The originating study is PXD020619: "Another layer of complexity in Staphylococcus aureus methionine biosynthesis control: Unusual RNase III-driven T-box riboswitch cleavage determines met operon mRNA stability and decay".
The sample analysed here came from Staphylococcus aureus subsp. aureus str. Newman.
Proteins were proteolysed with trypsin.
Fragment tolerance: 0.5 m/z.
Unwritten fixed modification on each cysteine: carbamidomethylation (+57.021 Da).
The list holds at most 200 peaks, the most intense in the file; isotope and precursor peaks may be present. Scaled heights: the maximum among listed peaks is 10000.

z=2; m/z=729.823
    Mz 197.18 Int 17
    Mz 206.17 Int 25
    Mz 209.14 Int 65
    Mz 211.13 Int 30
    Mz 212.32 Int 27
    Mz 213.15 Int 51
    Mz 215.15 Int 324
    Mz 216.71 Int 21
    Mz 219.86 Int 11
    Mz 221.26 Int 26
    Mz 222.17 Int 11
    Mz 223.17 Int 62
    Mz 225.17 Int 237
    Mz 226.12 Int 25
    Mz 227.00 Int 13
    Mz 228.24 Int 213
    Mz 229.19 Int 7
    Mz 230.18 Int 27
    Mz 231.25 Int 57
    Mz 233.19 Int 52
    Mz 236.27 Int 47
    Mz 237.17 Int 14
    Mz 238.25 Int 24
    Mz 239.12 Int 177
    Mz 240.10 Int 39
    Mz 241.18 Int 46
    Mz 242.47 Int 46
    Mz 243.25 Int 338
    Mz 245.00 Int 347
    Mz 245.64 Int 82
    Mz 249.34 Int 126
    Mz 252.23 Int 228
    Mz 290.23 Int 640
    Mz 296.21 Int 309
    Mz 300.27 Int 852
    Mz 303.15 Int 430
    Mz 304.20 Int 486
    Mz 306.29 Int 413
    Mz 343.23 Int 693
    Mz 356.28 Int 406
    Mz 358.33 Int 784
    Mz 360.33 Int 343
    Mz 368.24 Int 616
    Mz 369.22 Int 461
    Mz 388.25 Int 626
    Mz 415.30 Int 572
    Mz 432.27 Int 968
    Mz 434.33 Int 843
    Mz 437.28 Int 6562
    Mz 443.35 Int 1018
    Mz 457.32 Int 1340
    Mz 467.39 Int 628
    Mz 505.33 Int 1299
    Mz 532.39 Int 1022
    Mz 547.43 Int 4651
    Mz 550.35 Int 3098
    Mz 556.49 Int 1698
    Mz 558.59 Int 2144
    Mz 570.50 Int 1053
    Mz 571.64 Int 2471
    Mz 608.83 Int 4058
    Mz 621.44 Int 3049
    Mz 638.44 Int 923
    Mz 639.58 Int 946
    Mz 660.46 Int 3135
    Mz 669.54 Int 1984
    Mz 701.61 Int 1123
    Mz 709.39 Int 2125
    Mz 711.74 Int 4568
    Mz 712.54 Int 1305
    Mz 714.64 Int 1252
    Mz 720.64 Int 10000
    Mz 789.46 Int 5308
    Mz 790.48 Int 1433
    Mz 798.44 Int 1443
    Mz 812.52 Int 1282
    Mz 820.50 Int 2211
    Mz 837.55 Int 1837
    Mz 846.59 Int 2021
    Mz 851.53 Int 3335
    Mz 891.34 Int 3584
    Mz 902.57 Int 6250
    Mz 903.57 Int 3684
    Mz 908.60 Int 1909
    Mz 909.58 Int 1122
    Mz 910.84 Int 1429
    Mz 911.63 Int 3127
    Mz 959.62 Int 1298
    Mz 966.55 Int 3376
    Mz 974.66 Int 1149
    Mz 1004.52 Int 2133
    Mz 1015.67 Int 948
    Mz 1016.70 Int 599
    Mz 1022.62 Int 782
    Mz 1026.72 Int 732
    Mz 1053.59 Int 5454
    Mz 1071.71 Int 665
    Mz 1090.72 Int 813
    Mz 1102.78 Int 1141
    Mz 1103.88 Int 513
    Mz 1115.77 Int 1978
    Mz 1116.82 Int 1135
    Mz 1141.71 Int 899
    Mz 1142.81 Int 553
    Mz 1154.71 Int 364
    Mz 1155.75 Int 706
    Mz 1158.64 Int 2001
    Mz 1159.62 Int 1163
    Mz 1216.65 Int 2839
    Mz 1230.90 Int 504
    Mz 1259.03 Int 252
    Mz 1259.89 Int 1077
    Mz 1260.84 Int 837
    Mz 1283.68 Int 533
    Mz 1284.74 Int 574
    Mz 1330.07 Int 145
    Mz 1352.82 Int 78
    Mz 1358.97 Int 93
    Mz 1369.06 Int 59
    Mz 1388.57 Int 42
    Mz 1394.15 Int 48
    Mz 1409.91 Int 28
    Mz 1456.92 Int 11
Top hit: ELYSDDDAIFDR [high, 99%]
Modifications: none | Formula: C63H91N15O25 | Theoretical neutral mass: 1457.6311 Da | Matched intensity: 34% | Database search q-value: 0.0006 | From protein: 3-isopropylmalate dehydratase large subunit (leuC, A6QIQ5) | Protein positions: 260-271 | Protein's organism: Staphylococcus aureus | Neutral mass: 1457.631 Da | Residues whose order the peaks leave open: E1-L2
Labelled peaks: 215.15 a2, 225.17 b2-H2O, 243.25 b2, 290.23 y2, 388.25 b3-H2O, 437.28 y3, 532.39 y4-H2O, 550.35 y4, 608.83 y10(2+), 621.44 y5, 720.64 p-H2O(2+), 820.50 b7-H2O, 851.53 y7, 966.55 y8, 1004.52 b9-H2O, 1022.62 b9, 1053.59 y9, 1216.65 y10, 1284.74 b11